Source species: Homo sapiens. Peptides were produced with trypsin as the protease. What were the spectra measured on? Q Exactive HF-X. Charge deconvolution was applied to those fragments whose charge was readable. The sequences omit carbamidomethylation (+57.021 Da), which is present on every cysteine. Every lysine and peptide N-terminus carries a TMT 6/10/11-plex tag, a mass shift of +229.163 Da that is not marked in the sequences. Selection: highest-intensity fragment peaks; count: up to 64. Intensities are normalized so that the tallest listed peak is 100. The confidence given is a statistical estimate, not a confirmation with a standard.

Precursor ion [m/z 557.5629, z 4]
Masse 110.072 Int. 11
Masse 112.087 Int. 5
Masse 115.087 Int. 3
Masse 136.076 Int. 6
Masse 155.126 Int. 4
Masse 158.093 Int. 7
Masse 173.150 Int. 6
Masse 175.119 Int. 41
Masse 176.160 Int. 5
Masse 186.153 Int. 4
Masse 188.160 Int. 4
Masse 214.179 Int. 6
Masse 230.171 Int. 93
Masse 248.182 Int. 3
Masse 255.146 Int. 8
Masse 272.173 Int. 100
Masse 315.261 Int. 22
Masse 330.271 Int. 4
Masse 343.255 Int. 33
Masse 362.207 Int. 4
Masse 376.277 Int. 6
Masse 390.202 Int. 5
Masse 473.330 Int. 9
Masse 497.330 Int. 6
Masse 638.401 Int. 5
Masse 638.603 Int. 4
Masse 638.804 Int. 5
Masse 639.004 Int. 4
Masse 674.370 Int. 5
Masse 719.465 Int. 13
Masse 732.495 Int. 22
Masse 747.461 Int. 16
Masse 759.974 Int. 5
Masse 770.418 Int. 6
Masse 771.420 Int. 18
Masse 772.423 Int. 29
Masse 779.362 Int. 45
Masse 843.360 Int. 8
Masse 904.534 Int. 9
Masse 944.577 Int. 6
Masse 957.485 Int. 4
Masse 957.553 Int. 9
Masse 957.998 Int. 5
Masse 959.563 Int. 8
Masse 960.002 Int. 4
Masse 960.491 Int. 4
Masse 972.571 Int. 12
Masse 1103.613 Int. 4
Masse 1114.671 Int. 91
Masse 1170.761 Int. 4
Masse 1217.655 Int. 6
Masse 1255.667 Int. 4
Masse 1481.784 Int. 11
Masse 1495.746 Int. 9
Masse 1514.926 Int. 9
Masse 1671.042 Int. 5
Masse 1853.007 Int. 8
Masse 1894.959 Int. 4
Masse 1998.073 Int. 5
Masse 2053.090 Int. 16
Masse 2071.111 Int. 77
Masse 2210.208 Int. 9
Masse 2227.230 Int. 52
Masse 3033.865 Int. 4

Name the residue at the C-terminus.
That is arginine (R).

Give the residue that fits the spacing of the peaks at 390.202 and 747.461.
Delta = 357.259; match: lysine (K) with a TMT 6/10/11-plex tag (residue mass 357.258).

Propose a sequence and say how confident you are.
- CKPQMNYDKLSR | 99%

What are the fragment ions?
175.12  y1 +R
732.50  y4 +KLS
1255.67  y8
390.20  b1 +C
747.46  b2 +K
972.57  b4 +PQ
1103.61  b5 +M
1217.66  b6 +N
1495.75  b8 +YD
1853.01  b9 +K
158.09  y1-NH3
362.21  a1
719.47  a2
944.58  a4
2227.23  prec
112.09  R-NH3 immonium
136.08  Y immonium
230.17  whole tag

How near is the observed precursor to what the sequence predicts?
The theoretical m/z is 557.5628, which gives an error of +0.1 ppm.